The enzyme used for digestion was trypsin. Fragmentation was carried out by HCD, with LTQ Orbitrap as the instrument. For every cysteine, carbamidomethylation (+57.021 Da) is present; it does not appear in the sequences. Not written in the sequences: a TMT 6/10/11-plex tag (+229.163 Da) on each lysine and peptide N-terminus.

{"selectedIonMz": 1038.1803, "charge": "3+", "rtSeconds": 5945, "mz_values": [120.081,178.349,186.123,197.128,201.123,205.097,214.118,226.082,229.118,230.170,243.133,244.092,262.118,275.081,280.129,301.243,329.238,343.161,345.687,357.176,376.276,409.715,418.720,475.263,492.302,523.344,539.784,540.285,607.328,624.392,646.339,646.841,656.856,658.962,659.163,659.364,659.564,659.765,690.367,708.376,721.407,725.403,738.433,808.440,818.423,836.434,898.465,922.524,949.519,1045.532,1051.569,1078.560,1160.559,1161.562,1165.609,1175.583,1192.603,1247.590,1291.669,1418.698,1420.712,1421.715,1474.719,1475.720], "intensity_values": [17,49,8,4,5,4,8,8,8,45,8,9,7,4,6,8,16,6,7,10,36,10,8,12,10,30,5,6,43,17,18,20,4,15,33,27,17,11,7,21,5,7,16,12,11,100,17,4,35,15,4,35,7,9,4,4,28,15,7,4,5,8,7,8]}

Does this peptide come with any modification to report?
None to report.

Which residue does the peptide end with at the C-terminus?
Lysine (K).

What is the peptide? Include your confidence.
VYDTQLENVEAFGGLSDFCNTFK, 99%

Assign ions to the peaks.
376.276 is y1 +K, 523.344 is y2 +F, 624.392 is y3 +T, 738.433 is y4 +N, 898.465 is y5 +C, 1045.532 is y6 +F, 1160.559 is y7 +D, 1247.590 is y8 +S, 1474.719 is y11 +GGL, 329.238 is b1 +V, 492.302 is b2 +Y, 607.328 is b3 +D, 708.376 is b4 +T, 836.434 is b5 +Q, 949.519 is b6 +L, 1078.560 is b7 +E, 1192.603 is b8 +N, 1291.669 is b9 +V, 1420.712 is b10 +E, 721.407 is y4-NH3, 690.367 is b4-H2O, 818.423 is b5-H2O, 1175.583 is b8-NH3, 301.243 is a1, 808.440 is a5, 186.123 is int NV-CO, 201.123 is int LS, 205.097 is int FG, 214.118 is int NV, 226.082 is int EN-H2O, 229.118 is int VE, 243.133 is int LE, 244.092 is int EN, 262.118 is int FGG, 275.081 is int CN, 343.161 is int ENV, 357.176 is int LEN, 120.081 is imm(F), 230.170 is tag ion, 1161.562 is y7 isotope, 1421.715 is b10 isotope, 1475.720 is y11 isotope

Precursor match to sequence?
Calculated m/z: 1038.1828; error: -2.4 ppm.

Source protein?
Dysferlin (Dysf, Q9ESD7, Mus musculus), residues 1514 to 1536.

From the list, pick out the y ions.
y1, y2, y3, y4, y5, y6, y7, y8 and y11.

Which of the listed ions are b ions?
b1, b2, b3, b4, b5, b6, b7, b8, b9 and b10.